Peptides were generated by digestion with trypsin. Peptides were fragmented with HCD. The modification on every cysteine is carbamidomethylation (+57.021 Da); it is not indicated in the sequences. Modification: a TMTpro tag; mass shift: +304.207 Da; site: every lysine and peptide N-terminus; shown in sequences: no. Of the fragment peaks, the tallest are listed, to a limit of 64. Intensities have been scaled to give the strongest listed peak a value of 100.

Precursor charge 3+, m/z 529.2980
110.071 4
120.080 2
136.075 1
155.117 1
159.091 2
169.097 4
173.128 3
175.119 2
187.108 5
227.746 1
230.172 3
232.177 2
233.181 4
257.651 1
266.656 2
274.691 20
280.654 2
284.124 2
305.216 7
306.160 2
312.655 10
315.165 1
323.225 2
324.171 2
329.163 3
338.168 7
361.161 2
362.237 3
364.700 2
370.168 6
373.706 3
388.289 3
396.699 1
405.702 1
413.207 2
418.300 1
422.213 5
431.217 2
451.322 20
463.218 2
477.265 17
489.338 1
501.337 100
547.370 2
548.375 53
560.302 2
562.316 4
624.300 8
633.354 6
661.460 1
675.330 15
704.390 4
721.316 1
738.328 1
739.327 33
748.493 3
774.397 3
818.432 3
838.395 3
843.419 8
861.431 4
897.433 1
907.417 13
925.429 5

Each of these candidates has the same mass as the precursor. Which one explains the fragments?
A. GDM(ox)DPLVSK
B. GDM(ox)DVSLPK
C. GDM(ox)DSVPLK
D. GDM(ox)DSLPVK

B, that is, GDM(ox)DVSLPK. b and y ions with a match: 5 for A, 11 for B, 7 for C and 5 for D.

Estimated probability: 0.99
Ions assigned:
169.097	VS-H2O internal
187.108	VS internal
274.691	y2++
305.216	whole tag
362.237	b1
451.322	y1
477.265	b2
548.375	y2
560.302	b3-CH4SO
624.300	b3
661.460	y3
675.330	b4-CH4SO
721.316	b4-H2O
739.327	b4
748.493	y4
774.397	b5-CH4SO
838.395	b5
861.431	b6-CH4SO
897.433	a6
907.417	b6-H2O
925.429	b6